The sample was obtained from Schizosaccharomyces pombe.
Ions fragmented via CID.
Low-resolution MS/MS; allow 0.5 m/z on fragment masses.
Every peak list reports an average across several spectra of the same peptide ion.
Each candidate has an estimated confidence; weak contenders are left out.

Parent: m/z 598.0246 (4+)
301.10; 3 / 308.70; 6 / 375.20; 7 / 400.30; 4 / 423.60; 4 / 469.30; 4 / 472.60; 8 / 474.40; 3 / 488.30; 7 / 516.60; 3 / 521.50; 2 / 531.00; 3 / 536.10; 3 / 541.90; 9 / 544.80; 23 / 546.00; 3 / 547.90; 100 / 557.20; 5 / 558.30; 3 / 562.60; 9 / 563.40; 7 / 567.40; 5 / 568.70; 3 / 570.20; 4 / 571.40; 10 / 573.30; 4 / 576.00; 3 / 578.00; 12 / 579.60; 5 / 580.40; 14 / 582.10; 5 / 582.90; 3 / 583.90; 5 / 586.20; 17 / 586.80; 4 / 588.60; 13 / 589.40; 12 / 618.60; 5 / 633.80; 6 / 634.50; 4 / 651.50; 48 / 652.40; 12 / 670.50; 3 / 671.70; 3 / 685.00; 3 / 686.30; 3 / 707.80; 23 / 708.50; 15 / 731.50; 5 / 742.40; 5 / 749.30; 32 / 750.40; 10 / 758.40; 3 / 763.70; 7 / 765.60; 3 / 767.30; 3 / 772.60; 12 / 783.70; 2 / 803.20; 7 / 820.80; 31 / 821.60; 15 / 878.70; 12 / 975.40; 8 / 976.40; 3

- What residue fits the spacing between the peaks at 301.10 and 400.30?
  Gap: 99.20 | Match: valine (V) | Residue mass: 99.07

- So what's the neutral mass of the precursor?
  Subtract 1.00728 from the m/z and multiply the result by 4: 2388.069 Da.

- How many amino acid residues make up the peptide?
  Its length is 19 residues.

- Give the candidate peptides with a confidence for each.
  {"HYVSM[+15.9949]DPEIFNEHEELEVR": 0.99}

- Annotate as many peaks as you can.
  [(578.00, "y9²⁺"), (651.50, "y10²⁺"), (707.80, "y11²⁺"), (472.60, "y11³⁺"), (772.60, "y12²⁺"), (820.80, "y13²⁺"), (547.90, "y13³⁺"), (878.70, "y14²⁺"), (586.20, "y14³⁺"), (301.10, "b2"), (400.30, "b3"), (749.30, "b6"), (975.40, "b8"), (544.80, "b9²⁺"), (750.40, "b6+i"), (976.40, "b8+i")]

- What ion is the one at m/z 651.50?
  The peak at m/z 651.50 is assigned to y10²⁺, which represents the last 10 residues (FNEHEELEVR), charge 2+.

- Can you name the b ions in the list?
  b2, b3, b6, b8 and b9.